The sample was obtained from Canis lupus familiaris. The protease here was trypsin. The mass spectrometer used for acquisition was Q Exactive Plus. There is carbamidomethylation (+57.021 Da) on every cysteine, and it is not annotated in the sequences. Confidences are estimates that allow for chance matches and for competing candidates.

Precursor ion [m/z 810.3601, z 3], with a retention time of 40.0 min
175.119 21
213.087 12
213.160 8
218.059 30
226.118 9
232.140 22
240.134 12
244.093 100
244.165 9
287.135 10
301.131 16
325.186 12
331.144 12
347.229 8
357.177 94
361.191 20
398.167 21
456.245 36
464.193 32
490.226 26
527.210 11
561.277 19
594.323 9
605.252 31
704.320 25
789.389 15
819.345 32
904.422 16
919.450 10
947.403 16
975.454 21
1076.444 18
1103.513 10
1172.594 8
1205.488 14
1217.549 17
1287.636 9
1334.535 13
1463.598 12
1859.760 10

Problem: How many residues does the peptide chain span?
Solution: It has 21 residues.

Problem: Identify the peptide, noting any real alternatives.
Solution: DQLVIPDGQEEEEQDVDEEGR
Estimated probability: 99%

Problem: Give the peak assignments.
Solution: 175.119 [y1]; 213.087 [int PD]; 213.160 [int LV]; 232.140 [y2]; 244.093 [b2]; 357.177 [b3]; 398.167 [int PDGQ]; 456.245 [b4]; 490.226 [y4]; 527.210 [int PDGQE]; 605.252 [y5]; 704.320 [y6]; 819.345 [y7]; 947.403 [y8]; 1076.444 [y9]; 1205.488 [y10]; 1334.535 [y11]

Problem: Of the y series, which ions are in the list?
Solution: y1, y2, y4, y5, y6, y7, y8, y9, y10 and y11.

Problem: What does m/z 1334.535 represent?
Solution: The annotation at m/z 1334.535 is y11, which stands for the last 11 residues (EEEQDVDEEGR), charge 1+.

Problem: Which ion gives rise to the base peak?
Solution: Identity of m/z 244.093: b2 - the first 2 residues (DQ), charge 1+.